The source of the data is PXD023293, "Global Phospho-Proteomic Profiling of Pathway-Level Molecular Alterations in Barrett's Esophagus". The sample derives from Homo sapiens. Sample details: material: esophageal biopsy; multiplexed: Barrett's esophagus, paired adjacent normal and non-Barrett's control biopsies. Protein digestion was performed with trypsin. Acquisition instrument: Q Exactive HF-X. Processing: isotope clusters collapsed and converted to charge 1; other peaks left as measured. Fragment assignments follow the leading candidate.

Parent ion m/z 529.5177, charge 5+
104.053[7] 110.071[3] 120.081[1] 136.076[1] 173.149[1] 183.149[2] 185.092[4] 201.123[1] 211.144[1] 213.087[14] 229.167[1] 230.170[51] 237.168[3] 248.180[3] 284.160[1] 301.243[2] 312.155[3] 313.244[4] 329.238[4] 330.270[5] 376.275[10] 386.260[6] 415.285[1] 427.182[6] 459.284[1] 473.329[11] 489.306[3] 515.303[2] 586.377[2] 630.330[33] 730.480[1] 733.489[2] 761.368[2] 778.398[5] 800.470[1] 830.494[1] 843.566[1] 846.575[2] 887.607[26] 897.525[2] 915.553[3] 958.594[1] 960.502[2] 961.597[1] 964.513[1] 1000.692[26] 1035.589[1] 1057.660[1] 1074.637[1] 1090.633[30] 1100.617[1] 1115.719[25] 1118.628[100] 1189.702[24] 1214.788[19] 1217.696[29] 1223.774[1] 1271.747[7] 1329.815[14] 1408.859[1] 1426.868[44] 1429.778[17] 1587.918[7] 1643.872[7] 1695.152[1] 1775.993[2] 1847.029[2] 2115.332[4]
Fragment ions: 104.053 = imm(M), 185.092 = int. PD-CO, 213.087 = int. PD, 230.170 = intact tag, 237.168 = y2^2, 301.243 = a1, 312.155 = int. VPD, 329.238 = b1, 376.275 = y1, 415.285 = int. K(+229.16)G, 427.182 = int. PDVD, 473.329 = y2, 489.306 = int. MK(+229.16), 515.303 = b3, 586.377 = int. DIK(+229.16), 630.330 = b4, 761.368 = b5, 887.607 = y4, 897.525 = int. PDVDIK(+229.16), 1000.692 = y5, 1090.633 = a6, 1100.617 = b6-H2O, 1115.719 = y6, 1118.628 = b6, 1189.702 = a7, 1214.788 = y7, 1217.696 = b7, 1329.815 = y8, 1408.859 = y9-H2O, 1426.868 = y9, 1429.778 = b9, 1643.872 = b11
Sequence: (+229.16)-VEGDMK(+229.16)VPDVDIK(+229.16)GPK(+229.16) [98%]
Error: +1.2 ppm | Matched intensity: 86% | Organism: Homo sapiens | Observed mass: 2642.552 Da | Stretches of unproven order: E2-G3, K13-G14